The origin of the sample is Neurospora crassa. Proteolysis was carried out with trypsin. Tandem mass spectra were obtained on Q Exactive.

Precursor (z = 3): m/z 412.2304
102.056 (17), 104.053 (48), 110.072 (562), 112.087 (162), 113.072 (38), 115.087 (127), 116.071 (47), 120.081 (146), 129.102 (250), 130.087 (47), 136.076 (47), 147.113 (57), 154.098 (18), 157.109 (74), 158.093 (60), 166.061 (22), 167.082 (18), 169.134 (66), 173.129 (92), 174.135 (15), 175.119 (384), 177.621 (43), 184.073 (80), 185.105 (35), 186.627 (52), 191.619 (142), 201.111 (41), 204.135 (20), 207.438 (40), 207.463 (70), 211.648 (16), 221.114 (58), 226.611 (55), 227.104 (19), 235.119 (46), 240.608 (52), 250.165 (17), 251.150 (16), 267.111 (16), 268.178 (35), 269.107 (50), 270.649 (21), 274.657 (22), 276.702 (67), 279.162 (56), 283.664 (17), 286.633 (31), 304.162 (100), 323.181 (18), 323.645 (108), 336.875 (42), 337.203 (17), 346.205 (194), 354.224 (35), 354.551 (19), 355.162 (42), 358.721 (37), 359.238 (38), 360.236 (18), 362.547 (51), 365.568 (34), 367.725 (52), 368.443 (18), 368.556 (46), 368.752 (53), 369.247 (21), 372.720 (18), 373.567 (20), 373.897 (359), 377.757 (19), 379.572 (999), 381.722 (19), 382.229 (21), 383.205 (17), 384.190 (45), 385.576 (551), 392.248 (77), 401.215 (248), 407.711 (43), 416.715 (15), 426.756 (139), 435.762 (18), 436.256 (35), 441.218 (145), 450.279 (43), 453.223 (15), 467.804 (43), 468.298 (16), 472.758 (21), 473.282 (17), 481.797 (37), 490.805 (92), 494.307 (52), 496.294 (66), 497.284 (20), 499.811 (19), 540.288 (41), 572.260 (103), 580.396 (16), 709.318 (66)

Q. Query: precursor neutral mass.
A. In daltons, 1233.669, from (m/z − 1.00728) × 3.

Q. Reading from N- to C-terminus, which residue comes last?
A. Arginine (R).

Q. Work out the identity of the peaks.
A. 175.119 is y1+ +R | 304.162 is y2+ +E | 401.215 is y3+ +P | 201.111 is y3++ | 279.162 is y4++ +R | 392.248 is y6++ +LI | 157.109 is y1-H2O+ | 158.093 is y1-NH3+ | 383.205 is y3-H2O+ | 384.190 is y3-NH3+ | 540.288 is y4-NH3+ | 270.649 is y4-NH3++ | 426.756 is y7-H3PO4++ | 268.178 is b2-NH3+ | 354.224 is b3-H3PO4+ | 580.396 is b5-H3PO4+ | 368.752 is b6-H3PO4++ | 481.797 is b8-H3PO4++ | 379.572 is parent-H3PO4+++ | 102.056 is imm. E | 112.087 is imm. R-NH3

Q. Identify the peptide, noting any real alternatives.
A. KRS(ph)LIRPER - 0.99

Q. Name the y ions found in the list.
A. y1, y2, y3, y4 and y6.